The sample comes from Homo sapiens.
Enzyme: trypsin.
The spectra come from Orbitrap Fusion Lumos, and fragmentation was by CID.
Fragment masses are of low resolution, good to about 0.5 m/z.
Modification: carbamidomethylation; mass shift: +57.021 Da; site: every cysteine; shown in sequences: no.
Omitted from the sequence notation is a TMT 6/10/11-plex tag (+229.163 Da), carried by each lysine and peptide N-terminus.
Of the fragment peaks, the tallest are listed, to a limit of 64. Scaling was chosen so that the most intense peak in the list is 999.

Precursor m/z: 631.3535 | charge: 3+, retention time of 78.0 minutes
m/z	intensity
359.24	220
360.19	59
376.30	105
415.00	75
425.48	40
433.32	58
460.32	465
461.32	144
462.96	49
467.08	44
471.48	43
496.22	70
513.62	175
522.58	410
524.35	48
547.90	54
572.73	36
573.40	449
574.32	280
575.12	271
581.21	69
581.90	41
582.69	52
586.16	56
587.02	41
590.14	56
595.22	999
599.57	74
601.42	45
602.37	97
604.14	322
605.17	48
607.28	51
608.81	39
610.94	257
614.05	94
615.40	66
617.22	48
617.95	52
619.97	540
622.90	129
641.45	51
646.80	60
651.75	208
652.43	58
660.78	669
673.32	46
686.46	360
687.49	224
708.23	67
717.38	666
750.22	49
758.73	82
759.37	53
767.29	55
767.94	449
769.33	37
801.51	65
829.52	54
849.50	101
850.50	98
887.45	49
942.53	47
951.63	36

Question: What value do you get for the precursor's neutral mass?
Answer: 1891.039 Da, i.e. (m/z − 1.00728) × 3.

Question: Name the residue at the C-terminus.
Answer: R = arginine.

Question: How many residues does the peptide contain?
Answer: Length: 14 residues.

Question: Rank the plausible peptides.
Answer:
1) IQQQTNTYIITPSR, probability 99%

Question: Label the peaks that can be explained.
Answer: b9++ (660.78); b10++ (717.38); y4+ (460.32); y5+ (573.40); b7++ (522.58); y6+ (686.46); b8++ (604.14); y3+ (359.24); y4+ isotope (461.32); y7+ (849.50); b11-H2O++ (758.73); y3+ isotope (360.19); b6+ (942.53); b2+ (471.48); y7++ (425.48)

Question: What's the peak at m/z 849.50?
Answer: m/z 849.50 is y7+: the last 7 residues (YIITPSR), charge 1+.

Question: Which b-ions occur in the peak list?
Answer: b2, b6, b7, b8, b9 and b10.

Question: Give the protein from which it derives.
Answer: RNA-binding protein MEX3A (MEX3A, A1L020), residues 249 to 262.